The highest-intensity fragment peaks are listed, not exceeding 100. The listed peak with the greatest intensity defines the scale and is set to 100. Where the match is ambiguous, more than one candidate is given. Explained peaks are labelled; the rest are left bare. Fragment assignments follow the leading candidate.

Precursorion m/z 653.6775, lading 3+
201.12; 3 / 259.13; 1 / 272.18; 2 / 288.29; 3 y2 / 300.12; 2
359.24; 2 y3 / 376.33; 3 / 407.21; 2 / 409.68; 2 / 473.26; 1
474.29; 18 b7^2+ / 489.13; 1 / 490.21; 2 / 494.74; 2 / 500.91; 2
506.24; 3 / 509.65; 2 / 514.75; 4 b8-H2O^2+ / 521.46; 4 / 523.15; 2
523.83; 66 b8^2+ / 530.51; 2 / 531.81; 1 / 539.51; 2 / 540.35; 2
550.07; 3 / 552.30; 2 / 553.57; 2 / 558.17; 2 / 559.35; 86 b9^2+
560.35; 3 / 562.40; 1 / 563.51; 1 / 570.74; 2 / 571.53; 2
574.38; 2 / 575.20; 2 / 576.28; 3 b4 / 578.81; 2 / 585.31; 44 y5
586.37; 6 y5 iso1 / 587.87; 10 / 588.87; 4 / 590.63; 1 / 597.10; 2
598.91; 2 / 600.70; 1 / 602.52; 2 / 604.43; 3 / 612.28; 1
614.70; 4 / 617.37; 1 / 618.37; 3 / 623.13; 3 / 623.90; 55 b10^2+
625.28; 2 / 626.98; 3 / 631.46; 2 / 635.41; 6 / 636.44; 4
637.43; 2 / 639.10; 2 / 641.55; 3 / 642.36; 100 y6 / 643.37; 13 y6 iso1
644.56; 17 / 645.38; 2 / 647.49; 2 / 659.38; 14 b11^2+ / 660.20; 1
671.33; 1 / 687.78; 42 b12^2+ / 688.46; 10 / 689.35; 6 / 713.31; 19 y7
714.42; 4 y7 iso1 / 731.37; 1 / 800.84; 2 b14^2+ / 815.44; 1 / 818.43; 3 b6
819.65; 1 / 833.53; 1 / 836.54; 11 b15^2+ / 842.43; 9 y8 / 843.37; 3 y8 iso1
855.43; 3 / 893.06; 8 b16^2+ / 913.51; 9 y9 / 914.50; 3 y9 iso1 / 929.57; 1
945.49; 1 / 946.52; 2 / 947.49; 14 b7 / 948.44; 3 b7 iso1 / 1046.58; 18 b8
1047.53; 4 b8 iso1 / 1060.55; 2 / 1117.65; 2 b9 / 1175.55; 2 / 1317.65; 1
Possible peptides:
- [TMT6plex]-ATSSIEEVAEAGPEALR (very strong)
Chemical formula: C80[13C]4H140N21[15N]O31
Monoisotopic mass: 1958.0159 Da
Share of listed intensity explained: 76%
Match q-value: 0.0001
From protein: 2-Hydroxyacid oxidase 1 (Hao1, B0BNF9)
Position in protein: 111-127
Termini: one end was not made by the enzyme
Residues the ladder does not order: A1-S4, I5-E6, P13-E14

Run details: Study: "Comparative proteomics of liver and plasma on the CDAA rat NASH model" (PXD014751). Sample source (organism): Rattus norvegicus. Conditions of this sample: strain: Han Wistar (RjHan:WI); time: 12 weeks on diet; diet: CDAA and CSAA animals mixed in one TMT plex. Protein digestion was performed with trypsin. Instrument: Orbitrap Fusion Lumos, CID. Expect fragment mass errors of up to 0.5 m/z.